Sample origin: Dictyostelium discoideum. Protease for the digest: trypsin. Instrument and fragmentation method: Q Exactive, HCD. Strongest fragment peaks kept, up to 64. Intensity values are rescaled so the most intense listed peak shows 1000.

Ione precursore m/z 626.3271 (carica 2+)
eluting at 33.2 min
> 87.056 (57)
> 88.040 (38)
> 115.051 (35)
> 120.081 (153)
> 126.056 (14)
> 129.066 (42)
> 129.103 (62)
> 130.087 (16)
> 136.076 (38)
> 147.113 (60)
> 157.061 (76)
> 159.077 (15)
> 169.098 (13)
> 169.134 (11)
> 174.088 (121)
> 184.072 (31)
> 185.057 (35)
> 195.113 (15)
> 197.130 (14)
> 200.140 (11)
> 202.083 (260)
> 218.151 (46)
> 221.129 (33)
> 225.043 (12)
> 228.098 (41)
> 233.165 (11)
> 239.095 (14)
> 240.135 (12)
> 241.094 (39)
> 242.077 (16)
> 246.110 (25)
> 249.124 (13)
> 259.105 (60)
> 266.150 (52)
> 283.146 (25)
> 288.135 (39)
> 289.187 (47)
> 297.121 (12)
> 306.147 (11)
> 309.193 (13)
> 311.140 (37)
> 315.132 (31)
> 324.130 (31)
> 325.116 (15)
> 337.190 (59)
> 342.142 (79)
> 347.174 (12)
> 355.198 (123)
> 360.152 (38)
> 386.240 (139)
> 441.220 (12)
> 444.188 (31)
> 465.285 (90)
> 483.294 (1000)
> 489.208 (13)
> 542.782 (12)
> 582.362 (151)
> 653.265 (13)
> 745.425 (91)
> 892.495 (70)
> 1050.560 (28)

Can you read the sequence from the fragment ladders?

Precursor record: m/z 626.3271 | charge 2+ | neutral mass 1250.640 Da.

y ladder, read from the C-terminal end, beginning with water plus a proton (19.018):
y1 147.113: +128.095 = K
y2 218.151: +71.038 = A
y3 289.187: +71.036 = A
y4 386.240: +97.053 = P
y5 483.294: +97.054 = P
y6 582.362: +99.068 = V
y7 745.425: +163.063 = Y
y8 892.495: +147.070 = F
y10 1050.560: +158.065 = a gap that fits A + S, or G + T (order open)
Mass difference, last y ion to MH+: 201.09 = a gap that fits N + S (order open)

Starting from a proton (1.007), the b series reads from the N-terminus:
b2 202.083: +201.076 = a gap that fits N + S (order open)
b3 259.105: +57.022 = G
b4 360.152: +101.047 = T

Putting the steps together: (201.076 Da)GTFYVPPAAK. This is not a full sequence.

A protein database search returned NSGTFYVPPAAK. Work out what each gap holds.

- NS: calculated 201.075, observed 201.076
The whole peptide comes to 1250.630 Da, against 1250.640 measured.

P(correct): 99%
Explained peaks:
mz,ion
87.056,a1
120.081,imm(F)
129.103,y1-H2O
130.087,y1-NH3
136.076,imm(Y)
147.113,y1
159.077,int. GT
169.098,int. PA
169.134,int. VP-CO
174.088,a2
184.072,b2-H2O
185.057,b2-NH3
195.113,int. PP
197.130,int. VP
200.140,y2-H2O
202.083,b2
218.151,y2
221.129,int. TF-CO
228.098,int. SGT-H2O
240.135,int. PAA
241.094,b3-H2O
242.077,b3-NH3
246.110,int. SGT
249.124,int. TF
259.105,b3
266.150,int. PPA
283.146,int. FY-CO
288.135,int. GTF-H2O
289.187,y3
306.147,int. GTF
311.140,int. FY
337.190,int. PPAA
342.142,b4-H2O
360.152,b4
386.240,y4
483.294,y5
489.208,b5-H2O
582.362,y6
745.425,y7
892.495,y8
1050.560,y10